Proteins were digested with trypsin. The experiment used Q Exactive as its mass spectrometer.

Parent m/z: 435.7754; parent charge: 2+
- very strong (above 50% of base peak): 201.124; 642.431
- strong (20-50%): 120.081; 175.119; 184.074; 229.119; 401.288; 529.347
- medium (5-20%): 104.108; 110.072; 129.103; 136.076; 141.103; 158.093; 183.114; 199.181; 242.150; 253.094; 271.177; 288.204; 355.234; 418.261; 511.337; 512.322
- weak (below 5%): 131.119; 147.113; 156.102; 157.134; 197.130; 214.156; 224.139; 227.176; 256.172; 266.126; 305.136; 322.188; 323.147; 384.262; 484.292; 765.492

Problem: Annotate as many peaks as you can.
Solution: 175.119 y1; 288.204 y2; 401.288 y3; 529.347 y4; 642.431 y5; 229.119 b2; 158.093 y1-NH3; 271.177 y2-NH3; 384.262 y3-NH3; 511.337 y4-H2O; 512.322 y4-NH3; 201.124 a2; 199.181 int. LL-CO; 214.156 int. LQ-CO; 227.176 int. LL; 242.150 int. LQ; 355.234 int. LLQ

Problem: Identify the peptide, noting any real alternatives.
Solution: DLLQLIR
Probability correct: 99%

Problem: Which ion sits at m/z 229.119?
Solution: m/z 229.119 is b2: the first 2 residues (DL), charge 1+.